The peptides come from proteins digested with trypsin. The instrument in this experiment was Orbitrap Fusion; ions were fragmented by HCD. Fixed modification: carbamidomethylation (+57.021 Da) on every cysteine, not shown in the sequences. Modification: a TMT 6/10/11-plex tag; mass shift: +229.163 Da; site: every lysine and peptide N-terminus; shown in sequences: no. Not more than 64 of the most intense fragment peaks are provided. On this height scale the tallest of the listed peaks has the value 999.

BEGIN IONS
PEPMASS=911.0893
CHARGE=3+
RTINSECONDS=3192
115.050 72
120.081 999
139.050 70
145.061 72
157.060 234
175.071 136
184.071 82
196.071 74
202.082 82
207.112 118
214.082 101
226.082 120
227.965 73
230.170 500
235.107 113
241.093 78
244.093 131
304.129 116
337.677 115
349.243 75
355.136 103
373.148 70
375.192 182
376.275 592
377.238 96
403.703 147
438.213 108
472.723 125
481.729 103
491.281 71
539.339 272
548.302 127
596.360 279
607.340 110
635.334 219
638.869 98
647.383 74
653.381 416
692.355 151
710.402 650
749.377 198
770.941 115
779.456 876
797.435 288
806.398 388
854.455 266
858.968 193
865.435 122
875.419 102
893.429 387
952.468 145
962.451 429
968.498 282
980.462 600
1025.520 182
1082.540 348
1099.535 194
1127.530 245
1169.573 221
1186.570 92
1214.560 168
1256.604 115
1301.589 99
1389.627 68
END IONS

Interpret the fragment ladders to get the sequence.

At charge 3+, a precursor m/z of 911.0893 gives a neutral mass of 2730.246 Da.

y series read C-terminus first; origin at water plus a proton (19.018):
y1 376.275: +357.257 = K(+229.16)
y2 539.339: +163.064 = Y
y3 596.360: +57.021 = G
y4 653.381: +57.021 = G
y5 710.402: +57.021 = G
y6 797.435: +87.033 = S
y7 854.455: +57.020 = G
y(n) 968.498: +114.043 = possibly N, or G + G
y(n) 1025.520: +57.022 = G
y(n) 1082.540: +57.020 = G
y(n) 1169.573: +87.033 = S
y(n) 1256.604: +87.031 = S
Remainder from the last y ion to MH+: 1474.65 = residues not identified by this step

b series (read from the N-terminus; start 1.007, a proton):
b1 377.238: +376.231 = F with the terminal +229.16
b(n) 491.281: +114.043 = possibly N, or G + G
b(n) 548.302: +57.021 = G
b(n) 635.334: +87.032 = S
b(n) 692.355: +57.021 = G
b(n) 749.377: +57.022 = G
b(n) 806.398: +57.021 = G
b(n) 893.429: +87.031 = S
b(n) 980.462: +87.033 = S
b(n) 1127.530: +147.068 = F
b(n) 1214.560: +87.030 = S
b(n) 1301.589: +87.029 = S

Given the precursor mass, the b ion at 1301.589 and the y ion at 1256.604 break bonds that are 174.07 apart: possibly S + S

What the steps support is F[gap 114.043]GSGGGSSFSS[gap 174.07]SSGG[gap 114.043]GSGGGYK; they leave the rest open.

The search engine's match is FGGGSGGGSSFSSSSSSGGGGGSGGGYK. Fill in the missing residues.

The gap of 114.043 is GG, calculated 114.043.
The gap of 174.07 is SS, calculated 174.064.
The gap of 114.043 is GG, calculated 114.043.
Peptide mass: 2730.252 Da (calculated).

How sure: very strong, 99%
Interpreted peaks:
* 376.275 = y1
* 539.339 = y2
* 596.360 = y3
* 653.381 = y4
* 710.402 = y5
* 797.435 = y6
* 854.455 = y7
* 968.498 = y9
* 1025.520 = y10
* 1082.540 = y11
* 1169.573 = y12
* 1256.604 = y13
* 377.238 = b1
* 491.281 = b3
* 548.302 = b4
* 635.334 = b5
* 692.355 = b6
* 749.377 = b7
* 806.398 = b8
* 893.429 = b9
* 980.462 = b10
* 1127.530 = b11
* 1214.560 = b12
* 1301.589 = b13
* 875.419 = b9-18
* 962.451 = b10-18
* 349.243 = a1
* 607.340 = a5
* 865.435 = a9
* 952.468 = a10
* 1099.535 = a11
* 1186.570 = a12
* 115.050 = internal GG
* 145.061 = internal GS
* 157.060 = internal SS-18
* 175.071 = internal SS
* 184.071 = internal GGS-18
* 202.082 = internal GGS
* 207.112 = internal SF-28
* 235.107 = internal SF
* 120.081 = Imm-F
* 230.170 = tag ion